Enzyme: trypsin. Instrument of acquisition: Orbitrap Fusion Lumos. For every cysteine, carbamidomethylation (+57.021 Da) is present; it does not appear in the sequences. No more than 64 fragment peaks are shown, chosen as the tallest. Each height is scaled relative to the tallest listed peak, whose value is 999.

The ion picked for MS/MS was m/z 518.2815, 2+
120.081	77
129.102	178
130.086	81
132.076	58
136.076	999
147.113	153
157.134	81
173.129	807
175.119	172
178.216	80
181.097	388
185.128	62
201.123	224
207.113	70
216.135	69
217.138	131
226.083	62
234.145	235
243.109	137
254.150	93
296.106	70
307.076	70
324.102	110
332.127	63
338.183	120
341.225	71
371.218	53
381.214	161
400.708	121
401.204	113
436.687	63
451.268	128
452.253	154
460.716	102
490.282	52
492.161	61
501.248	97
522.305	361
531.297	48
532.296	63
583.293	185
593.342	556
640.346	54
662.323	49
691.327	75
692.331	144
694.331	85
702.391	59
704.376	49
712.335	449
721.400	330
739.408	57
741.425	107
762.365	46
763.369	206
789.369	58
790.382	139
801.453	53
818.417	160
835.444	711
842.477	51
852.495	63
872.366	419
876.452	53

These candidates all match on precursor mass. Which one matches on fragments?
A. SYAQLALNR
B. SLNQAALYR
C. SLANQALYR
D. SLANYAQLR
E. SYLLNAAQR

SLNQAALYR, labeled B. b and y ion matches: 1 for A, 8 for B, 6 for C, 3 for D and 1 for E.

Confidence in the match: very high
Explained peaks: 136.08: imm(Y), 157.13: int. AL-CO, 173.13: a2, 175.12: y1, 185.13: int. AL, 201.12: b2, 243.11: int. NQ, 338.18: y2, 451.27: y3, 522.31: y4, 593.34: y5, 704.38: y6-NH3, 721.40: y6, 818.42: y7-NH3, 835.44: y7